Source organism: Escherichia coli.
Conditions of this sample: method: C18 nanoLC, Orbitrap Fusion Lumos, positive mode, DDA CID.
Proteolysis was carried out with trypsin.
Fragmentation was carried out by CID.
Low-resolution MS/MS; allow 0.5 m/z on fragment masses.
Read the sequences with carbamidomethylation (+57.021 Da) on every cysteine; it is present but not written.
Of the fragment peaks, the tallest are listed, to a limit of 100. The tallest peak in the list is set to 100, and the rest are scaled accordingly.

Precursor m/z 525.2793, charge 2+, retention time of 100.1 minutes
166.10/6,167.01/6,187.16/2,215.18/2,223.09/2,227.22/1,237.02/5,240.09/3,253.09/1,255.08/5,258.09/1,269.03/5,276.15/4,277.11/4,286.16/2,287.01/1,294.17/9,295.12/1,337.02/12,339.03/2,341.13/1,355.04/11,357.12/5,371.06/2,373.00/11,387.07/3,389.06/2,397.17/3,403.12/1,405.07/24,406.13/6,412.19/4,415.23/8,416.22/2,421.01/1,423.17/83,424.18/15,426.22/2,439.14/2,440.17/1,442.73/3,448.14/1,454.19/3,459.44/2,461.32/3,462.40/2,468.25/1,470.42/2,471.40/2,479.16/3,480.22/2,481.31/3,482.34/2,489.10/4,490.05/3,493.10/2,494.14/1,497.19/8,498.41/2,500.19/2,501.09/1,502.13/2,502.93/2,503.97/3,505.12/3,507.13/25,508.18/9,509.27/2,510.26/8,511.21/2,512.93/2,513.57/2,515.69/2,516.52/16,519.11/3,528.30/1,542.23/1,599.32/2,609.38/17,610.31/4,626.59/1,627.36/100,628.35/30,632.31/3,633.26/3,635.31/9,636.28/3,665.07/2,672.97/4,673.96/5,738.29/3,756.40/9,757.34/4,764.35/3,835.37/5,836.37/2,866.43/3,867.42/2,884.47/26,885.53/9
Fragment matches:
y1 +F 166.10
y2 +Q 294.17
y3 +E 423.17
y5 +LV 635.31
y6 +E 764.35
y7 +A 835.37
b2 +TI 215.18
b3 +A 286.16
b4 +E 415.23
b6 +LV 627.36
b7 +E 756.40
b8 +Q 884.47
y2-18 276.15
y3-18 405.07
b4-18 397.17
b5-18 510.26
b6-18 609.38
b8-18 866.43
a2 187.16
precursor-18^2 516.52
b4+i 416.22
y3+i 424.18
b5-18+i 511.21
b6-18+i 610.31
b6+i 628.35
y5+i 636.28
b7+i 757.34
y7+i 836.37
b8+i 885.53
Top hit: TIAELVEQF - 99%
PTMs: none
Monoisotopic mass: 1048.5441 Da
Mass error: -0.0 ppm
Cleavages seen: 6 of 8
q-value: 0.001
From protein: Proline--tRNA ligase (proS, Q8X8W2)
Protein's organism: Escherichia coli
Observed mass: 1048.544 Da
Specificity: one end was not made by the enzyme
Order not fixed by the main ion series: T1-I2, L5-V6